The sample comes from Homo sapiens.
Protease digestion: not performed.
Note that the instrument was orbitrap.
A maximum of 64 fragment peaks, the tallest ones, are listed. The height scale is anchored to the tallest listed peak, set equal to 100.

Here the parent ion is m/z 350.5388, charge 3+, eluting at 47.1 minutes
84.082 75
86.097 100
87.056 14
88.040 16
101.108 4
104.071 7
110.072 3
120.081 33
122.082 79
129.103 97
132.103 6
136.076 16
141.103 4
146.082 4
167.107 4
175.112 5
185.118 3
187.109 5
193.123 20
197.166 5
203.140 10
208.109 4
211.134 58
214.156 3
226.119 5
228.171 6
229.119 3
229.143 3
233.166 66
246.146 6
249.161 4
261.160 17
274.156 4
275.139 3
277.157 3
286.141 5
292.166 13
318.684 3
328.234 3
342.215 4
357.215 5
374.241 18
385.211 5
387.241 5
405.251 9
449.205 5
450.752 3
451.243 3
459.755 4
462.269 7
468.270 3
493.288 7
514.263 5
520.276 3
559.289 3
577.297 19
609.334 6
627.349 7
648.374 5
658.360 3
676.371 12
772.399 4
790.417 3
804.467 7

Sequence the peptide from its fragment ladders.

The precursor has m/z 350.5388 and charge 3+, which gives a neutral mass of 1048.595 Da.

y ions read from the C-terminal end; the starting point is water plus a proton (19.018):
y1 132.103: +113.085 = L/I
y2 246.146: +114.043 = N
y3 374.241: +128.095 = K
Going from the last y ion to the whole peptide (MH+): 675.36 = an open gap

b ions: N-terminus first, starting mass one proton (1.007):
b2 292.166: +291.159 = a gap that fits K + Y (order open)
b3 405.251: +113.085 = L/I
b4 462.269: +57.018 = G
b5 577.297: +115.028 = D
b6 676.371: +99.074 = V
b7 804.467: +128.096 = K
From the last b ion up to MH+ less water: 227.12 = a gap that fits A + R, or L/I + N, or Q + V (order open)

Putting the steps together: <gap 291.159>LGDVKNL. This is not a full sequence. I and L are not distinguished.

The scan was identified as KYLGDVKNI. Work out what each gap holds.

The gap of 291.159 is KY, calculated 291.158.
Calculated mass 1048.592 Da; observed 1048.595 Da.

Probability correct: 99%
Fragment matches:
imm. L/I: 86.097
imm. K-NH3: 84.082
b(5): 577.297
y(3): 374.241
imm. D: 88.040
imm. Y: 136.076
imm. N: 87.056
b(2): 292.166
b(6): 676.371
b(3): 405.251
b(4): 462.269
y(6)-H2O: 627.349
b(7): 804.467
y(1): 132.103
y(2): 246.146
a(6): 648.374
b(3)-H2O: 387.241
y(3)-NH3: 357.215
internal LGD: 286.141
internal LGDV: 385.211
internal YLGD: 449.205
a(1): 101.108
b(2)-H2O: 274.156
internal VKN: 342.215
b(8)^2+: 459.755
y(2)-NH3: 229.119
b(5)-H2O: 559.289
b(6)-H2O: 658.360
b(8)-NH3^2+: 451.243
b(8)-H2O^2+: 450.752
b(2)-NH3: 275.139